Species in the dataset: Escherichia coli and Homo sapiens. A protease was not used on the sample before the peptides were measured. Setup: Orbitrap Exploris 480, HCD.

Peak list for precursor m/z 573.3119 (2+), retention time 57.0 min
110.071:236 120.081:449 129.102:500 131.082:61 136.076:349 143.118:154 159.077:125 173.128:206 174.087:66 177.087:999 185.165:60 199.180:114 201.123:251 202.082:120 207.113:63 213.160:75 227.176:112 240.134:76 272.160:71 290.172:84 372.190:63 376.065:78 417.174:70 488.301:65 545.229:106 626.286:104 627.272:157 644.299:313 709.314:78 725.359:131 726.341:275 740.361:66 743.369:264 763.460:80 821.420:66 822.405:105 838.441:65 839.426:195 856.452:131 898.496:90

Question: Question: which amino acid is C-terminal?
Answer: It is alanine (A).

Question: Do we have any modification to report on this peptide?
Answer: No, there is none to report.

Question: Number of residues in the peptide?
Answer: The peptide has 11 residues.

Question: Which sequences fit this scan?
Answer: NSNTQVVLLSA, probability 99%

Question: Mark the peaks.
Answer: {"y2-H2O": 159.077, "int(LS-CO)": 173.128, "a2": 174.087, "y2": 177.087, "int(VL-CO)": 185.165, "int(LL-CO)": 199.180, "int(LS)": 201.123, "b2": 202.082, "int(VL)": 213.160, "int(LL)": 227.176, "y3-H2O": 272.160, "y3": 290.172, "b4": 417.174, "b5": 545.229, "b6-H2O": 626.286, "b6-NH3": 627.272, "b6": 644.299, "b7-H2O": 725.359, "b7-NH3": 726.341, "b7": 743.369, "b8-H2O": 838.441, "b8-NH3": 839.426, "b8": 856.452}

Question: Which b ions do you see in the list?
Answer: b2, b4, b5, b6, b7 and b8.